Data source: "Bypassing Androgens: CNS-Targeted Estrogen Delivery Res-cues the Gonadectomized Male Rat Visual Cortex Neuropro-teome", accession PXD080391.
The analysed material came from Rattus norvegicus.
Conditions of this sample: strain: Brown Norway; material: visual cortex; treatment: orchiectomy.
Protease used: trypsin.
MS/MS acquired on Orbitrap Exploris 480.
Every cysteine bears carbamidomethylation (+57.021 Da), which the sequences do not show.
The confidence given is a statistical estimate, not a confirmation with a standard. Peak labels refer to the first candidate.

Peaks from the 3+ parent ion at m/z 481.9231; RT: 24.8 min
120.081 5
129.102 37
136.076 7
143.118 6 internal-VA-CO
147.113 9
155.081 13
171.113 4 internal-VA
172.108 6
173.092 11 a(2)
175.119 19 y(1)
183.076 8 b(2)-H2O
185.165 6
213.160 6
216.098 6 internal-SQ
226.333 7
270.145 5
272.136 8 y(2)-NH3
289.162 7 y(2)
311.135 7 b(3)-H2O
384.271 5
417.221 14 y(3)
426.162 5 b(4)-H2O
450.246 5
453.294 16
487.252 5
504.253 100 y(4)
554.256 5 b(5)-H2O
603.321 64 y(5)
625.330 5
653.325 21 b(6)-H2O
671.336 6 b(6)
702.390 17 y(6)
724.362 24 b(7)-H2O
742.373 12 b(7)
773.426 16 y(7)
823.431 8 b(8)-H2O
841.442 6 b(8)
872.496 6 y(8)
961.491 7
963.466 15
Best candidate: EAQDKVAVVSQNR, 0.99
Error: -0.2 ppm
Explained intensity: 70%
Neutral mass: 1442.747 Da